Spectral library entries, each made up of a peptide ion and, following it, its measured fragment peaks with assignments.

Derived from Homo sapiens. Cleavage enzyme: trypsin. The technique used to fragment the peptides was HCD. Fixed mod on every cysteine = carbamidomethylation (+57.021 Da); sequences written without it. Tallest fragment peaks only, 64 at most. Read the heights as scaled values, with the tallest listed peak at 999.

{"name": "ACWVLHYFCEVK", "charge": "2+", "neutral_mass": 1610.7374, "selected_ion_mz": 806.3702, "mz": [110.071, 120.080, 129.101, 130.085, 147.112, 159.091, 204.079, 215.047, 232.074, 246.180, 251.149, 258.158, 301.128, 319.121, 327.143, 347.115, 350.217, 357.211, 414.212, 418.152, 437.147, 446.183, 489.226, 491.723, 517.219, 525.252, 535.251, 548.265, 561.279, 597.797, 600.209, 608.224, 630.301, 682.319, 690.838, 699.357, 721.303, 731.417, 737.266, 739.367, 767.360, 770.853, 836.333, 845.381, 850.348, 921.421, 930.424, 949.417, 964.426, 982.439, 1006.449, 1048.483, 1077.494, 1095.523, 1135.494, 1146.510, 1194.591, 1234.561, 1237.521, 1275.554, 1338.564, 1366.561, 1380.669, 1465.628], "height": [332, 283, 575, 294, 513, 674, 186, 198, 999, 302, 126, 181, 75, 69, 334, 99, 65, 76, 80, 641, 59, 94, 93, 119, 252, 38, 232, 88, 47, 44, 69, 41, 85, 403, 133, 56, 39, 34, 164, 87, 191, 95, 144, 555, 117, 51, 196, 175, 53, 812, 42, 58, 158, 744, 94, 48, 313, 57, 104, 53, 52, 261, 250, 70], "ann": ["imm H", "imm F", "y1-H2O+", "y1-NH3+", "y1+", "imm W", "a2+", "", "b2+", "y2+", "int LH", "", "int HY", "int CW-CO", "", "int CW", "int VLH", "y3-H2O+", "int LHY", "b3+", "int FCE", "int CWV", "a4+", "y7++", "b4+", "", "y4+", "y8++", "int LHYF", "y9++", "int YFCE", "int HYFC", "b5+", "y5+", "y10++", "", "", "", "", "a6+", "b6+", "y11++", "", "y6+", "", "", "b7+", "", "y7-H2O+", "y7+", "", "", "b8+", "y8+", "", "", "y9+", "", "b9+", "", "a10+", "b10+", "y10+", "b11+"]}
Reliability: 99%

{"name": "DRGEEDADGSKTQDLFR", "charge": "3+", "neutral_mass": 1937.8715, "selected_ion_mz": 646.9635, "mz": [110.071, 120.081, 129.102, 136.076, 147.113, 175.119, 207.113, 215.139, 216.133, 240.134, 255.109, 267.117, 305.161, 310.158, 322.187, 351.167, 373.135, 391.145, 435.271, 454.253, 455.225, 458.196, 497.768, 518.310, 526.279, 536.266, 550.297, 563.794, 564.045, 622.318, 622.569, 702.267, 752.807, 773.303, 778.406, 779.404, 816.351, 834.371, 835.432, 888.332, 907.501, 920.973, 941.468, 945.352, 994.536, 1004.392, 1014.372, 1028.499, 1032.385, 1035.612, 1051.554, 1118.634, 1160.476, 1166.577], "height": [199, 144, 999, 221, 100, 339, 95, 45, 85, 83, 42, 77, 27, 23, 51, 26, 24, 47, 197, 107, 28, 41, 58, 116, 283, 109, 133, 160, 85, 685, 393, 318, 69, 125, 168, 764, 27, 33, 26, 376, 117, 41, 38, 154, 39, 66, 82, 65, 211, 51, 56, 22, 58, 34], "ann": ["", "imm F", "", "", "", "y1+", "", "", "int SK", "", "b2-NH3+", "", "y2-NH3+", "", "y2+", "", "", "", "y3+", "y7++", "", "b4+", "y8++", "", "y9++", "", "y4+", "", "", "", "", "b6+", "b14++", "b7+", "", "y6+", "", "y15++", "", "b8+", "y7+", "", "", "b9+", "y8+", "a10+", "b10-H2O+", "", "b10+", "", "y9+", "", "b11+", "y10+"]}
Reliability: 99%

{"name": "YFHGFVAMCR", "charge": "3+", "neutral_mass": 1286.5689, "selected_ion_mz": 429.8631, "mz": [120.081, 129.102, 130.065, 136.076, 173.128, 175.119, 201.123, 212.103, 234.145, 244.165, 285.135, 288.203, 312.650, 318.123, 335.149, 339.673, 360.029, 362.184, 413.218, 448.197, 466.190, 498.340, 505.219, 529.344, 537.227, 559.266, 587.387, 624.292, 636.297, 646.377, 652.287, 658.428, 723.365, 743.523, 744.523, 745.442, 751.356, 814.557, 815.562, 840.385, 886.598, 887.599, 958.637, 972.534], "height": [890, 674, 503, 686, 847, 516, 354, 69, 62, 290, 141, 90, 301, 219, 431, 150, 366, 193, 104, 118, 729, 158, 160, 47, 999, 65, 123, 206, 86, 113, 253, 604, 53, 32, 49, 47, 92, 36, 37, 123, 27, 34, 17, 20], "ann": ["imm F", "", "", "imm Y", "", "y1+", "", "", "", "", "int FH", "", "", "y2-NH3+", "y2+", "", "", "", "", "b3+", "y3+", "", "b4+", "", "y4+", "", "", "a5+", "y5+", "", "b5+", "", "a6+", "", "", "", "b6+", "", "", "y7+", "", "", "", ""]}
Reliability: 99%